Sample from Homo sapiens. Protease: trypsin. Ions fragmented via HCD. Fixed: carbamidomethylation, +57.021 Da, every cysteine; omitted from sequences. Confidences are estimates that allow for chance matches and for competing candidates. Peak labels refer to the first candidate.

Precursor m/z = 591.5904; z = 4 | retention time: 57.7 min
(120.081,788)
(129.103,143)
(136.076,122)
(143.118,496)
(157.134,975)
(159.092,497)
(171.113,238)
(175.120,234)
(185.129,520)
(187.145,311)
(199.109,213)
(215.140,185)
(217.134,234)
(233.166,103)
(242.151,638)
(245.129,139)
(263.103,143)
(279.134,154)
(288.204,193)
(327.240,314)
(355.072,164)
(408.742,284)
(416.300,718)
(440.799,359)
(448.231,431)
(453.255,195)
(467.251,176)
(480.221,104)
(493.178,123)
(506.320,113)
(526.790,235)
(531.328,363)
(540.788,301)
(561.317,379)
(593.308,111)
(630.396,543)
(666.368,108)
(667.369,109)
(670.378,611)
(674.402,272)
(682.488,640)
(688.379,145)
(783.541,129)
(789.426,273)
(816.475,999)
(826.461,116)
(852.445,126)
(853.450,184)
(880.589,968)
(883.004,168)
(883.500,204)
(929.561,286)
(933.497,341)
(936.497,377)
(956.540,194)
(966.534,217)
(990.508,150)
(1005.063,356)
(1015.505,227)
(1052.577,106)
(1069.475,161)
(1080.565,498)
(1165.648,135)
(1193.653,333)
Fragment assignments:
416.30 → y3 +LRK
531.33 → y4 +D
630.40 → y5 +V
816.48 → y6 +W
408.74 → y6++
929.56 → y7 +I
826.46 → y14++
883.00 → y15++ +L
956.54 → y16++ +F
1005.06 → y17++ +P
670.38 → y17+++
185.13 → b2 +AL
242.15 → b3 +G
129.10 → y1-H2O
157.13 → a2
143.12 → int LG-CO
171.11 → int LG
217.13 → int PF-CO
245.13 → int PF
120.08 → imm F
159.09 → imm W
883.50 → y15++ 13C
Possible sequences:
* ALGIPFLSRGAGFFIWVDLRK - 99%
Modifications: none
Calculated mass: 2362.3314 Da
Mass error: +0.5 ppm
Share of listed intensity explained: 48%
Cleavages seen: 11 of 20
Protein match: 1-aminocyclopropane-1-carboxylate synthase-like protein 1 (ACCS, Q96QU6)
Protein positions: 398-418
Species: Homo sapiens
Observed mass: 2362.332 Da